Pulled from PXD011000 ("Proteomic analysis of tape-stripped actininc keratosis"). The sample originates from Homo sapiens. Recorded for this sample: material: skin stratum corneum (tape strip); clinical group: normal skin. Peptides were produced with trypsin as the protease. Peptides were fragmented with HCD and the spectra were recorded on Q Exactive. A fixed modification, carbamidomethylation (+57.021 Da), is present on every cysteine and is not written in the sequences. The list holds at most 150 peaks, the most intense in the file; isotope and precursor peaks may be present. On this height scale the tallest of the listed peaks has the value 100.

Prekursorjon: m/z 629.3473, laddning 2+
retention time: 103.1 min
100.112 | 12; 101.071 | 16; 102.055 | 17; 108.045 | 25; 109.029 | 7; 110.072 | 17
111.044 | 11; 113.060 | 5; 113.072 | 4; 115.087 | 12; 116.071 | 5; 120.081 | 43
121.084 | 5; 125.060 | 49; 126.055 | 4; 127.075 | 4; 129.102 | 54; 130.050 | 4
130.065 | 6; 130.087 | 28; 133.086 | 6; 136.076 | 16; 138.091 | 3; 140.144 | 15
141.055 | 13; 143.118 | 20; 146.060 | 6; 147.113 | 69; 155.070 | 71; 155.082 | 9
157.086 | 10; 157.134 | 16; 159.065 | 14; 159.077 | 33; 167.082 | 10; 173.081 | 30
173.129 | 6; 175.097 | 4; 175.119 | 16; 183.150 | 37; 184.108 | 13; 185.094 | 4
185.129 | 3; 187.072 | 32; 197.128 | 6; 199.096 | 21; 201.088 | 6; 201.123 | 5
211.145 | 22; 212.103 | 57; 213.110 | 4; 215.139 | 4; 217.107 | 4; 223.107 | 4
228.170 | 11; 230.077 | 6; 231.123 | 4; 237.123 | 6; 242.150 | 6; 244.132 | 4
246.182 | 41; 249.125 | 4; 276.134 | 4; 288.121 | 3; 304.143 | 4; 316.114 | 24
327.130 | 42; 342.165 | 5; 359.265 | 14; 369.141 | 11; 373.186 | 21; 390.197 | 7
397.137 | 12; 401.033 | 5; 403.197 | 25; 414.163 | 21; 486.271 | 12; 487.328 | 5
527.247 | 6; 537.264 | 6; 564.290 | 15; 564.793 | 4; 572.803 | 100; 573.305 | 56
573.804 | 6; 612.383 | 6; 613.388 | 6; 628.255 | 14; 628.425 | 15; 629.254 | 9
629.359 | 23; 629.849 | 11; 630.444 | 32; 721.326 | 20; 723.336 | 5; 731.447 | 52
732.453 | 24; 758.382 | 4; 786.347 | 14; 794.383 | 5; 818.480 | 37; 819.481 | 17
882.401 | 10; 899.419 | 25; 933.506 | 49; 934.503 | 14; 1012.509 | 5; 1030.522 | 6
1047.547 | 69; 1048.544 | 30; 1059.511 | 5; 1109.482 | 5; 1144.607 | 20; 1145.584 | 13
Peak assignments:
- y1 +K, 147.11
- y2 +V, 246.18
- y3 +I, 359.27
- y4 +Q, 487.33
- y6 +PF, 731.45
- y7 +S, 818.48
- y8 +D, 933.51
- y9 +N, 1047.55
- y10 +P, 1144.61
- y10^2+, 572.80
- b2 +IP, 211.15
- b5 +NDS, 527.25
- b8 +PFQ, 899.42
- b9 +I, 1012.51
- y1-18, 129.10
- y1-17, 130.09
- y2-18, 228.17
- y9-17, 1030.52
- y10-17^2+, 564.29
- b8-17, 882.40
- a2, 183.15
- internal PND, 327.13
- internal PFQ, 373.19
- internal PNDS, 414.16
- internal PFQI, 486.27
- imm Q, 101.07
- imm F, 120.08
- imm F isotope, 121.08
- y10-17^2+ isotope, 564.79
- y10^2+ isotope, 573.31
- y10^2+ 2nd isotope, 573.80
- y6 isotope, 732.45
- y7 isotope, 819.48
- y8 isotope, 934.50
- y9 isotope, 1048.54
Peptide call: IPNDSPFQIVK
Reliability: 99%
Mods: none
Theoretical neutral mass: 1256.6765 Da
Backbone bonds with an ion: 9 of 10
Protein: Arginase-1 (ARG1, P05089)
Stretches of unproven order: P6-F7